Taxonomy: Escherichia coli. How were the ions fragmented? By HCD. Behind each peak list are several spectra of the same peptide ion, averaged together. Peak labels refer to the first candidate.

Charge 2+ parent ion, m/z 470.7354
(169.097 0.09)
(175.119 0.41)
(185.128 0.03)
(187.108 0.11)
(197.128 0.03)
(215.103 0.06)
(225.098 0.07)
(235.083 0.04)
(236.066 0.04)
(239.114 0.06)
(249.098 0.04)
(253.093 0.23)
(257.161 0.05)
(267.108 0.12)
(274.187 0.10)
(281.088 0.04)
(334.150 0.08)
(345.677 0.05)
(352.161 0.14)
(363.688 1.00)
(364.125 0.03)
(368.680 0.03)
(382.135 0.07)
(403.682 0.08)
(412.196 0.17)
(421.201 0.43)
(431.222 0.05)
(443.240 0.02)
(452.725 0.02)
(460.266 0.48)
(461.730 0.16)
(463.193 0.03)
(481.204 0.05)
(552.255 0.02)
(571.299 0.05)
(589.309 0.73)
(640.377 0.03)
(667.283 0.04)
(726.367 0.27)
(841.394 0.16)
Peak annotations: y1 +R = 175.119; y2 +V = 274.187; y3 +W = 460.266; y4 +E = 589.309; y5 +H = 726.367; y5^2+ = 363.688; y6 +D = 841.394; y6^2+ = 421.201; b2 +VD = 215.103; b3 +H = 352.161; b4 +E = 481.204; b5 +W = 667.283; y2-NH3 = 257.161; y3-NH3 = 443.240; y4-H2O = 571.299; y6-H2O^2+ = 412.196; b4-H2O = 463.193; a2 = 187.108; precursor-H2O^2+ = 461.730; internal DH-CO = 225.098; internal HE-CO = 239.114; internal HE-H2O = 249.098; internal DH = 253.093; internal HE = 267.108; internal DHE-H2O = 364.125; internal DHE = 382.135; internal HEWV = 552.255
Sequence: VDHEWVR
Conf.: high
Also possible: none close
Elemental formula: C42H61N13O12
Monoisotopic mass: 939.4563 Da
Matched intensity: 89%
Order not fixed by the main ion series: none